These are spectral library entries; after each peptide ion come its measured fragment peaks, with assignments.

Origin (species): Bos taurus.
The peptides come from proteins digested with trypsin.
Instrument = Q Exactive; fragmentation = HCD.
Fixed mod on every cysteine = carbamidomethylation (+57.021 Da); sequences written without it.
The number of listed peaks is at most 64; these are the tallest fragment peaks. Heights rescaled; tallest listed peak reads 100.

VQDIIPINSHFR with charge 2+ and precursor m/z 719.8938
147.113	18	?
157.108	4	y1-H2O+
169.097	4	?
175.119	6	y1+
185.092	4	?
201.123	3	?
211.109	4	b2-NH3+
211.143	5	?
213.087	12	?
215.140	4	?
216.164	27	?
226.155	8	?
228.135	20	b2+
237.123	4	?
244.093	6	?
244.165	35	?
254.162	4	?
262.139	12	?
282.181	3	?
301.186	16	?
303.990	7	?
342.131	7	?
343.161	32	b3+
343.235	4	?
357.179	8	int. QDI
360.155	5	?
428.252	13	a4+
430.233	3	?
435.732	4	y7++
456.245	20	b4+
458.297	11	?
470.260	4	int. QDII
474.738	12	?
477.233	5	?
600.332	5	?
605.364	6	?
606.244	3	?
607.342	7	?
660.311	4	?
687.293	8	?
702.375	11	?
703.364	4	?
705.307	4	?
711.337	4	?
711.877	6	?
736.401	6	?
742.381	4	?
747.404	4	?
834.369	4	?
840.034	4	?
851.412	6	?
852.428	6	?
853.428	8	y7-NH3+
870.459	100	y7+
885.404	4	?
915.425	3	?
948.464	7	?
950.431	4	?
953.455	9	?
954.456	9	?
983.541	20	y8+
1096.638	4	?
1112.553	3	?
1211.655	20	y10+
Confidence: 0.99